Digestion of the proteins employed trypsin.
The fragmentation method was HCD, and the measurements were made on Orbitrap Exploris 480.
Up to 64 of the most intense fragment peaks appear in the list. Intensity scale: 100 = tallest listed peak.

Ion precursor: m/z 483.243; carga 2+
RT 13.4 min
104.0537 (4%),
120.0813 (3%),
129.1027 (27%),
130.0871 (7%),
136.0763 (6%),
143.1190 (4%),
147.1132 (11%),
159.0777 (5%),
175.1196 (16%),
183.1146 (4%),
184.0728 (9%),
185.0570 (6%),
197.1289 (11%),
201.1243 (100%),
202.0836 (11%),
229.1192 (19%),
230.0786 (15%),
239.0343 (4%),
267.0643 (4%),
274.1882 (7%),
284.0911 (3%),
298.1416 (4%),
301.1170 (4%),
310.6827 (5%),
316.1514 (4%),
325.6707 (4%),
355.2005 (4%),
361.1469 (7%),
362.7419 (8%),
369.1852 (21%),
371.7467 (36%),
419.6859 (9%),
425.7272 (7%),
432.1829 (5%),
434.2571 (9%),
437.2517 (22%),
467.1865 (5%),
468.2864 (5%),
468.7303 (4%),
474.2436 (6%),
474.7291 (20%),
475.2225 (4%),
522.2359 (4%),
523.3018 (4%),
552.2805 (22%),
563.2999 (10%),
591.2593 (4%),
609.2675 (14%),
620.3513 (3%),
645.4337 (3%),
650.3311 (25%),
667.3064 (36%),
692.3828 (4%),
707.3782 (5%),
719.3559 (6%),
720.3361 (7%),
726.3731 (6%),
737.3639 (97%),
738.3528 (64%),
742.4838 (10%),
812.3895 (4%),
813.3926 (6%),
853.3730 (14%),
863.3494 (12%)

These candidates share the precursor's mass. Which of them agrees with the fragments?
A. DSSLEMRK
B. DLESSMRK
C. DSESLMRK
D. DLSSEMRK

D = DLSSEMRK. Match counts for b and y ions: 4 for A, 6 for B, 3 for C and 10 for D.

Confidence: 99%
What each peak is: {"201.1243": "a2", "737.3639": "y6", "129.1027": "y1-H2O", "650.3311": "y5", "369.1852": "y6²⁺", "474.7291": "prec-NH3²⁺", "229.1192": "b2", "147.1132": "y1", "563.2999": "y4", "434.2571": "y3", "425.7272": "y7²⁺", "720.3361": "y6-NH3", "130.0871": "y1-NH3", "719.3559": "y6-H2O", "316.1514": "b3", "325.6707": "y5²⁺", "104.0537": "immonium M", "298.1416": "b3-H2O"}
Likely interfering peptide: NDADDYVR (2+, m/z 484.21): y1 175.1196, b2 230.0786, y2 274.1882, b3 301.1170, y3 437.2517, y4 552.2805, y5 667.3064, y7 853.3730